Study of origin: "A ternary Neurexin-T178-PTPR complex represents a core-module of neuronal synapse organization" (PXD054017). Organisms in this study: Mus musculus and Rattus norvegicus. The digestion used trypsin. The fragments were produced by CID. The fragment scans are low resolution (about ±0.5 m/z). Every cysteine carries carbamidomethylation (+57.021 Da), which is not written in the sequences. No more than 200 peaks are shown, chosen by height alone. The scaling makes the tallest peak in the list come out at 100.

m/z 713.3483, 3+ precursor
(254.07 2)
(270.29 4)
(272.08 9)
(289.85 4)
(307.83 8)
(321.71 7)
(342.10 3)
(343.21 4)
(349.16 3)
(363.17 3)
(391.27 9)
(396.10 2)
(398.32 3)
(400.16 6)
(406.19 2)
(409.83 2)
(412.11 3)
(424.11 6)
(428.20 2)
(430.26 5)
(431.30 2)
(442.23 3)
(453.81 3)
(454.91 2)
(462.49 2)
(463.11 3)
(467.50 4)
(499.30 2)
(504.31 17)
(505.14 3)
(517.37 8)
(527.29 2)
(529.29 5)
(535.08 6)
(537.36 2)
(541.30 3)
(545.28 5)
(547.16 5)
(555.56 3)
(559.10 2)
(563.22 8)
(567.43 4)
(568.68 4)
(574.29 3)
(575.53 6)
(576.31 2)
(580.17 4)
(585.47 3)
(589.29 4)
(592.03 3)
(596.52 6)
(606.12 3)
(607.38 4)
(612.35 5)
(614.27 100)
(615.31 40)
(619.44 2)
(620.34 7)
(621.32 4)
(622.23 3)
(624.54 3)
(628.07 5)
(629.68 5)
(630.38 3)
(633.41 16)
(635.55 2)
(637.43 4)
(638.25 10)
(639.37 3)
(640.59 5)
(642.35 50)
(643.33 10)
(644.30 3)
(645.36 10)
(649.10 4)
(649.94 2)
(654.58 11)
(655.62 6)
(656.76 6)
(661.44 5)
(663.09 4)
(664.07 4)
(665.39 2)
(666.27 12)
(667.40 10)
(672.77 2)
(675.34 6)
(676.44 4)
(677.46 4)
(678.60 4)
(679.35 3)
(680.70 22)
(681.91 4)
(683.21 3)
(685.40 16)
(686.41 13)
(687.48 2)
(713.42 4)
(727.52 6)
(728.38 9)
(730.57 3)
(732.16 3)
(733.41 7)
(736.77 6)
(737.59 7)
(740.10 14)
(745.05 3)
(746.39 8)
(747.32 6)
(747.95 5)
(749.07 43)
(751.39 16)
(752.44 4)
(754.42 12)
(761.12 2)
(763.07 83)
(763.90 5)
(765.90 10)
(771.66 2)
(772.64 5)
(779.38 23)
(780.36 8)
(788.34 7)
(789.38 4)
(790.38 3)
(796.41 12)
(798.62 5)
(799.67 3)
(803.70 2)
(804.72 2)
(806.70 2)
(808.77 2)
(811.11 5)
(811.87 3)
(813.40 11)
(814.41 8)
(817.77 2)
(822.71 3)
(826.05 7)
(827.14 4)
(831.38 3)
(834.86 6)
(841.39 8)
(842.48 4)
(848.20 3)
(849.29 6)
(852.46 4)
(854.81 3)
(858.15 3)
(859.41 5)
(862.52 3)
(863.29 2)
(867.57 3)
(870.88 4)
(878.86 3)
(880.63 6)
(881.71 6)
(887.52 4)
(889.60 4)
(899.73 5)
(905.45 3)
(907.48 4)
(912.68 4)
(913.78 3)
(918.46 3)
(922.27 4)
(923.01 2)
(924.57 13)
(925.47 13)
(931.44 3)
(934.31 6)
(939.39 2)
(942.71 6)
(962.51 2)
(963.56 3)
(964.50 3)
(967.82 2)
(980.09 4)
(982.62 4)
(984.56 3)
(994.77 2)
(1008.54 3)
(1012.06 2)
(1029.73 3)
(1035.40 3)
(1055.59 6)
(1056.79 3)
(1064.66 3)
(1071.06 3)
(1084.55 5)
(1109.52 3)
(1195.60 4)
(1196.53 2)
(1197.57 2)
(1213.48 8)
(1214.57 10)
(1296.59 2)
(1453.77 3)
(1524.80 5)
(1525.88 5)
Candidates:
#1 GPASEPVLTQTS(fo)EQAPSSAPR [low]
#2 (fo)-GPASEPVLTQTSEQAPSSAPR [very low]
#3 GPASEPVLTQT(fo)SEQAPSSAPR [very low]
#4 GPAS(fo)EPVLTQTSEQAPSSAPR [very low]
These differ only in where the modification sits.
Peak annotations for the first candidate: 272.08 (y2); 430.26 (y4); 442.23 (b5); 614.27 (y6); 615.31 (y6 M+1); 638.25 (b7); 639.37 (b7 M+1); 654.58 (b13-18^2); 685.40 (y7); 751.39 (b8); 752.44 (b8 M+1); 763.07 (b15^2); 796.41 (y8-17); 813.40 (y8); 852.46 (b9); 925.47 (y9-17)